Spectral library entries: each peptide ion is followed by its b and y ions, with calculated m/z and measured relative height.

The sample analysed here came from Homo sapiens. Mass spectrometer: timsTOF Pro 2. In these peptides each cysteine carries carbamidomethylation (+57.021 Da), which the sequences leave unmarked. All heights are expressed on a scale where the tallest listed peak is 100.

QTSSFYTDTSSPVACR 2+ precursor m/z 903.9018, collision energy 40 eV
317.146 78 b3
335.150 15 y2
404.178 100 b4
406.187 68 y3
551.246 62 b5
602.308 91 y5
689.340 79 y6
714.309 60 b6
776.372 56 y7
877.420 100 y8
992.447 51 y9
1093.494 41 y10
1205.496 19 b11
1403.626 31 y12
1577.690 6 y14

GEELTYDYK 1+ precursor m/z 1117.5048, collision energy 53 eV
316.114 88 b3
425.203 73 y3
530.246 38 b5
588.266 100 y4
802.398 67 y6

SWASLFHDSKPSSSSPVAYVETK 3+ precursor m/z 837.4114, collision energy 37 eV
274.119 55 b2
345.156 73 b3
476.271 78 y4
545.272 77 b5
580.280 92 b10^2
639.335 68 y5
676.341 71 y13^2
692.340 60 b6
710.372 71 y6
740.388 65 y14^2
759.355 100 b14^2
783.904 49 y15^2
802.871 74 b15^2
841.418 59 y16^2
906.493 69 y8
909.947 92 y17^2
936.450 84 b18^2
944.426 51 b8
983.481 69 y18^2
993.525 55 y9
1031.458 38 b9
1040.023 45 y19^2
1080.557 41 y10
1119.058 51 y21^2
1159.553 39 b10
1256.606 82 b11

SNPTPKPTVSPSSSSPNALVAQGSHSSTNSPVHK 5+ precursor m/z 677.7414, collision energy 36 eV
284.172 74 y2
400.183 45 b4
480.293 48 y4
547.273 45 y10^2
681.368 25 y6
683.329 55 y13^2
718.847 95 y14^2
768.382 100 y15^2
782.416 45 y7
824.924 63 y16^2
860.442 32 y17^2
869.448 19 y8
922.499 40 b9
956.480 34 y9
965.990 70 y19^2
1009.506 53 y20^2
1009.531 25 b10
1010.521 29 b21^2
1093.538 20 y10
1096.538 31 y22^2
1180.571 56 y11
1237.592 37 y12
1281.631 33 y26^2
1367.680 36 b14

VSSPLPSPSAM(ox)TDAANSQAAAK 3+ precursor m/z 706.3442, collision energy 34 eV
274.140 38 b3
360.224 55 y4
371.193 53 b4
484.277 100 b5
524.257 44 y11^2
575.315 72 y6
581.329 40 b6
597.775 51 y12^2
633.293 27 y13^2
668.361 54 b7
689.358 45 y7
725.336 63 y15^2
760.395 95 y8
765.414 41 b8
768.852 56 y16^2
817.378 99 y17^2
831.432 32 y9
852.446 52 b9
923.483 21 b10
946.459 22 y10
965.962 65 y20^2
1009.478 61 y21^2
1047.506 24 y11
1070.519 30 b11
1286.593 33 b13

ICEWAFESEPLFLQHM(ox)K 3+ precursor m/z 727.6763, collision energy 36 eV
294.148 57 y2
403.165 58 b3
431.207 53 y3
515.281 57 y8^2
559.266 100 y4
589.244 64 b4
660.281 54 b5
672.350 53 y5
796.893 52 y13^2
819.418 70 y6
889.932 70 y14^2
932.502 43 y7
954.453 62 y15^2
1029.555 37 y8
1245.630 69 y10

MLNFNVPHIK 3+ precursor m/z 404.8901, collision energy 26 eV
260.197 53 y2
359.175 38 b3
397.256 51 y3
484.769 73 y8^2
494.309 100 y4
506.243 44 b4
593.377 38 y5
620.286 17 b5
707.420 33 y6
854.488 40 y7
968.531 31 y8

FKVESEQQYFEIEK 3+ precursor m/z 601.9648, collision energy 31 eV
276.155 36 y2
276.171 26 b2
360.682 46 b6^2
375.239 19 b3
389.239 33 y3
414.711 44 y6^2
424.711 20 b7^2
488.740 28 b8^2
504.282 34 b4
518.282 46 y4
542.769 30 y8^2
591.314 29 b5
607.290 29 y9^2
643.806 6 b10^2
665.350 100 y5
720.356 44 b6
828.414 87 y6
829.391 46 b13^2
848.415 31 b7
956.472 26 y7
976.473 16 b8
1084.531 17 y8
1300.606 7 y10